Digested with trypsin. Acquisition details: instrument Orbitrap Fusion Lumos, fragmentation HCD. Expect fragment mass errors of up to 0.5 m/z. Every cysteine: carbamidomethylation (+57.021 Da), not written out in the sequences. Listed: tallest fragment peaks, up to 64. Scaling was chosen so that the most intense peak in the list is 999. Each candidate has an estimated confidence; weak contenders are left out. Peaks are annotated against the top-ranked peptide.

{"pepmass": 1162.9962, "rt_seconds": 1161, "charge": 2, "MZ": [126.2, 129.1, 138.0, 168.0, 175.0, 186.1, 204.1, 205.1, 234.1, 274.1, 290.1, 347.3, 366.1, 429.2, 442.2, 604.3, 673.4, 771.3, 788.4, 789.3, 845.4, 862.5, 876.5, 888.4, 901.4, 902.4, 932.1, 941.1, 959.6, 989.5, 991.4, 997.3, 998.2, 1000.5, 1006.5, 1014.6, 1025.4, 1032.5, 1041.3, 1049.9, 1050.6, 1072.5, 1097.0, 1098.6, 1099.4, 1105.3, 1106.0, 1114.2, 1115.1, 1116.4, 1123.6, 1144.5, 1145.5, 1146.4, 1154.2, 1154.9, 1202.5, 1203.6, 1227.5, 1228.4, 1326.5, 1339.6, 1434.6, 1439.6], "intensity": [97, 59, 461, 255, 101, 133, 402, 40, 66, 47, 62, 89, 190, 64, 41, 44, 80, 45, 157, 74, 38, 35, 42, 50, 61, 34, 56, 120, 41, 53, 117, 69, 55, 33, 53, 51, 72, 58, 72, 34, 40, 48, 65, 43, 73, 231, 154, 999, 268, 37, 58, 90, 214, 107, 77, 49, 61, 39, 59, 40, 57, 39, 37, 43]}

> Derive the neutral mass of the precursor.
Mass (neutral) 2323.978 Da, computed as (m/z − 1.00728) × 2.

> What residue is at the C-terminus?
That is lysine (K).

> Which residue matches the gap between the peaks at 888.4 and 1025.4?
Gap 137.0: histidine (H), residue mass 137.1.

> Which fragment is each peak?
m/z 234.1: y2 +SK
m/z 347.3: y3 +L
m/z 604.3: y5 +QE
m/z 771.3: y6 +S[Phospho]
m/z 1098.6: y9 +VID
m/z 1006.5: y17(2+)
m/z 429.2: b4
m/z 888.4: b8
m/z 1025.4: b9 +H
m/z 1227.5: b11 +SD
m/z 1326.5: b12 +V
m/z 1439.6: b13 +I
m/z 129.1: y1-H2O
m/z 673.4: y6-H3PO4
m/z 788.4: y7-H3PO4
m/z 901.4: y8-H3PO4
m/z 1000.5: y9-H3PO4
m/z 1202.5: y11-H3PO4
m/z 1339.6: y12-H3PO4
m/z 1014.6: y18-H3PO4(2+)
m/z 876.5: b16-H3PO4(2+)
m/z 941.1: b17-H3PO4(2+)
m/z 1114.2: precursor-H3PO4(2+)
m/z 1154.2: precursor-H2O(2+)
m/z 789.3: y7-H3PO4 13C
m/z 902.4: y8-H3PO4 13C
m/z 1203.6: y11-H3PO4 13C
m/z 1228.4: b11 13C

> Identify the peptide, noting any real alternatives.
KANDESNEHSDVIDS[Phospho]QELSK
How sure: 98%

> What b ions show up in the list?
b4, b8, b9, b11, b12 and b13.

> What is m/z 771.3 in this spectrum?
m/z 771.3 = y6; the last 6 residues (SQELSK), charge 1+.

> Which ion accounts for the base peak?
The peak at m/z 1114.2 belongs to precursor-H3PO4(2+), i.e. the whole peptide after loss of phosphoric acid.